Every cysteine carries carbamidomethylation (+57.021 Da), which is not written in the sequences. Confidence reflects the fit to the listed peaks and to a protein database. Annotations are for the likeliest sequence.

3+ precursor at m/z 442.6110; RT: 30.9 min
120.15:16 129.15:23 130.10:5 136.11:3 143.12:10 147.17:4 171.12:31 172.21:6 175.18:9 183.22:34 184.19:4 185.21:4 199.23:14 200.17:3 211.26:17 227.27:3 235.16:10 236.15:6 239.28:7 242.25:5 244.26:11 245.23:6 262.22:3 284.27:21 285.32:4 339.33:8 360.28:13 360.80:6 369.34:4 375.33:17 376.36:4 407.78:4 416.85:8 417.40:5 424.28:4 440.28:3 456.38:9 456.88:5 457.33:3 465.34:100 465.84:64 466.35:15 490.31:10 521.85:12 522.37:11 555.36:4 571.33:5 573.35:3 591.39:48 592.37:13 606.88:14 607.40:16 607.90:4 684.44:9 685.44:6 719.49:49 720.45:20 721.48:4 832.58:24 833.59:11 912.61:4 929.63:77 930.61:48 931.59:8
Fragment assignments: 175.18 (y1 +R), 262.22 (y2 +S), 375.33 (y3 +L), 490.31 (y4 +D), 591.39 (y5 +T), 719.49 (y6 +K), 360.28 (y6^2), 832.58 (y7 +L), 416.85 (y7^2), 929.63 (y8 +P), 465.34 (y8^2), 521.85 (y9^2 +I), 606.88 (y11^2 +GL), 171.12 (b2 +LG), 284.27 (b3 +L), 199.23 (b4^2 +I), 244.26 (y2-H2O), 573.35 (y5-H2O), 407.78 (y7-H2O^2), 912.61 (y8-NH3), 456.38 (y8-H2O^2), 369.34 (a4), 376.36 (y3 isotope), 592.37 (y5 isotope), 720.45 (y6 isotope), 833.59 (y7 isotope), 930.61 (y8 isotope)
Potential peptides:
1. LGLIPLKTDLSR: 99%
Elemental formula: C60H108N16O17
Theoretical neutral mass: 1324.8078 Da
Precursor mass error: +2.5 ppm
Explained intensity: 62%
Bond coverage: 11 of 11
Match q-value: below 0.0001
Taxon: Nitrosopumilus maritimus
Neutral mass: 1324.811 Da

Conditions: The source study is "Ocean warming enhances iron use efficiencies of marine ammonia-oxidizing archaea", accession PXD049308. Biological source: Nitrosopumilus maritimus SCM1. Conditions of this sample: strain: SCM1; material: whole cells; medium: trace metal clean medium with 1 mM ammonia. The digesting enzyme was trypsin. The instrument in this experiment was Orbitrap Fusion. The fragment scans are low resolution (about ±0.5 m/z).